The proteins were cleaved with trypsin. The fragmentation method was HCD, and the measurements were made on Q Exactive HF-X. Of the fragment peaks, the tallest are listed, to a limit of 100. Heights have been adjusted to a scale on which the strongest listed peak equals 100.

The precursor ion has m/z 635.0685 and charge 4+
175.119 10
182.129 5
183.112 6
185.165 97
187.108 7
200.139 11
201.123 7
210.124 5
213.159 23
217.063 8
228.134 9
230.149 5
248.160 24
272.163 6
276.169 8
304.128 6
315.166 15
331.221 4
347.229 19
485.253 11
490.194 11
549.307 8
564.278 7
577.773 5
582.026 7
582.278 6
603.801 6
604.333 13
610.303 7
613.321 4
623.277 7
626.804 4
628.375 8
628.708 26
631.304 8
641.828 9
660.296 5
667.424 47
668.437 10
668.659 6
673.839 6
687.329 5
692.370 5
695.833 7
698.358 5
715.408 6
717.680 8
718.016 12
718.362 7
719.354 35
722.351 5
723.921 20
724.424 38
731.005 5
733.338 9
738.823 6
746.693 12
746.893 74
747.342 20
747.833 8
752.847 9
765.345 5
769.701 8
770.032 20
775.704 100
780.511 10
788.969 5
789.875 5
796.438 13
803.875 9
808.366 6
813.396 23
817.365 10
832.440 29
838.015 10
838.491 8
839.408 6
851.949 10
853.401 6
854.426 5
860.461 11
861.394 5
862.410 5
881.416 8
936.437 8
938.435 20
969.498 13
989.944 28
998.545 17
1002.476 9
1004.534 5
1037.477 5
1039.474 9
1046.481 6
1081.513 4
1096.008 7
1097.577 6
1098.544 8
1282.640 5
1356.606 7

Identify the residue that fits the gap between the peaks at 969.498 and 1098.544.
The interval measures 129.046 and matches glutamate (E), residue mass 129.043.

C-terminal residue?
K (lysine).

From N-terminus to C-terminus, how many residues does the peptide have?
22 residues in total.

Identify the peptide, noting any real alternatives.
VISSFKNKEDQYEHLDAADVTK (high)

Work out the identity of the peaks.
248.16 = y2; 347.23 = y3; 604.33 = y6; 719.35 = y7; 832.44 = y8; 969.50 = y9; 485.25 = y9 2+; 1098.54 = y10; 631.30 = y11 2+; 752.85 = y13 2+; 817.37 = y14 2+; 881.42 = y15 2+; 938.44 = y16 2+; 1002.48 = y17 2+; 668.66 = y17 3+; 717.68 = y18 3+; 746.69 = y19 3+; 775.70 = y20 3+; 582.03 = y20 4+; 813.40 = y21 3+; 610.30 = y21 4+; 213.16 = b2; 853.40 = b14 2+; 1096.01 = b19 2+; 731.01 = b19 3+; 230.15 = y2-H2O; 1081.51 = y10-NH3; 808.37 = y14-H2O 2+; 185.17 = a2; 183.11 = internal-IS-H2O; 201.12 = internal-IS; 276.17 = internal-FK; 582.28 = y20 4+ 13C; 718.02 = y18 3+ 13C